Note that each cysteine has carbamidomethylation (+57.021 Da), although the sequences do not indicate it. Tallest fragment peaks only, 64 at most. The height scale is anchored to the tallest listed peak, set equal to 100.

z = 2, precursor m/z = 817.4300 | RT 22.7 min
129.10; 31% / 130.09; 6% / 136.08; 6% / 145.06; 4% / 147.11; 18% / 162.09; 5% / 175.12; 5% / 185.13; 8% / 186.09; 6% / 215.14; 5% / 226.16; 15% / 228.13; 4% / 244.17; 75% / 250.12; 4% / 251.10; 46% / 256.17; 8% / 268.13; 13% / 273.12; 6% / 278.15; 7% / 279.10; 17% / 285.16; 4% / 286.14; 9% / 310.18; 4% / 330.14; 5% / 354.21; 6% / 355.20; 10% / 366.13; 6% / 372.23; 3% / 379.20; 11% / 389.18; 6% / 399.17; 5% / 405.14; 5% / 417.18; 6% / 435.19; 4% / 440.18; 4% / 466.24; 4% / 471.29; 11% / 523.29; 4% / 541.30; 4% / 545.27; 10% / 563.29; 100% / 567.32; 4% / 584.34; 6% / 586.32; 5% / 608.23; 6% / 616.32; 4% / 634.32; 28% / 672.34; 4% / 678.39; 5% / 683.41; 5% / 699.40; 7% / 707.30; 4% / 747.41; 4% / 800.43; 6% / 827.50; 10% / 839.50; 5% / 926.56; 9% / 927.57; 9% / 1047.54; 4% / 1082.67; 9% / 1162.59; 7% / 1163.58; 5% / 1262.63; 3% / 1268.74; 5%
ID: DYSGQGVVKLDVQPK picked at isotope +1 (0.75); DYSGQ[Deamidated]GVVKLDVQPK (0.15)
A deamidated peptide is hard to tell from a heavier isotope of the unmodified one.
Protein: WD repeat-containing protein 1 (WDR1, O75083) | Residues: 397-411 | Protein's organism: Homo sapiens
Assignments (best match): {"y1-H2O": 129.10, "y1-NH3": 130.09, "Imm-Y": 136.08, "int. SG": 145.06, "y1": 147.11, "int. GQ": 186.09, "y2-H2O": 226.16, "int. VQ": 228.13, "y2": 244.17, "a2": 251.10, "int. GVV": 256.17, "int. SGQ": 273.12, "b2": 279.10, "int. QGV": 285.16, "int. SGQG": 330.14, "y3-H2O": 354.21, "y3-NH3": 355.20, "b3": 366.13, "y3": 372.23, "b4-H2O": 405.14, "y4": 471.29, "y5": 586.32, "b6": 608.23, "y6": 699.40, "b7": 707.30, "y7": 827.50, "y8": 926.56, "y8 M+1": 927.57, "b10": 1047.54, "y10": 1082.67, "b11": 1162.59}

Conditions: The sample originates from Homo sapiens. The sample: material: lung tissue; clinical group: lung squamous cell carcinoma tumor; method: label-free LC-MS/MS, Q Exactive, basic reversed-phase fractionation; fraction: bRPLC fraction 01. Enzyme used for proteolysis: trypsin. Acquired with HCD fragmentation.